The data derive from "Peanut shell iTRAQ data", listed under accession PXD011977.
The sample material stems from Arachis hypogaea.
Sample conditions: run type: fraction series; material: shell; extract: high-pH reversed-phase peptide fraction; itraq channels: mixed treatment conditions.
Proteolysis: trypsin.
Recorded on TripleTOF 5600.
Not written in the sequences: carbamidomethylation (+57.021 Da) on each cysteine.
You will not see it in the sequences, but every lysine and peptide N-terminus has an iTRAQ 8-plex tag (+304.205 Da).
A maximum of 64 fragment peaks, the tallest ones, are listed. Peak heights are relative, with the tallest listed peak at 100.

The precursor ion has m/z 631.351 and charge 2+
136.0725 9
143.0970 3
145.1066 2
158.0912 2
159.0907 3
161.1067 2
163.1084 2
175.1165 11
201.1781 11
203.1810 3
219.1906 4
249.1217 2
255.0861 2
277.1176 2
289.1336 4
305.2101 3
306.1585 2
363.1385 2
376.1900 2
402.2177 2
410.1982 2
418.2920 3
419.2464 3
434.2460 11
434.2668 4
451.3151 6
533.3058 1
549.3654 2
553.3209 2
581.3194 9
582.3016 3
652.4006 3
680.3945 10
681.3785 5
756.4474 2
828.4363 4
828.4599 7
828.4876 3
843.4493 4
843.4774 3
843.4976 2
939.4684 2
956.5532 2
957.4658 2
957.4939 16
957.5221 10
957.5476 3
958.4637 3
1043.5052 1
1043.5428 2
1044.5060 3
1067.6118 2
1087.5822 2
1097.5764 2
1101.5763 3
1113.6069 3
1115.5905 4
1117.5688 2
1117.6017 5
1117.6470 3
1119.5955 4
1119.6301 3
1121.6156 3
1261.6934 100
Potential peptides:
1. EFVYLMR - confident
Mods: only the fixed ones
Elemental formula: C52[13C]7H92N13[15N]O14S
Bonds covered: 6 of 6
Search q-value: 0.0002
Annotation: 175.12 y1 +R | 306.16 y2 +M | 419.25 y3 +L | 582.30 y4 +Y | 681.38 y5 +V | 828.44 y6 +F | 581.32 b2 +EF | 680.39 b3 +V | 843.45 b4 +Y | 956.55 b5 +L | 1087.58 b6 +M | 158.09 y1-NH3 | 289.13 y2-NH3 | 402.22 y3-NH3 | 553.32 a2 | 652.40 a3 | 1261.69 precursor | 305.21 cleaved tag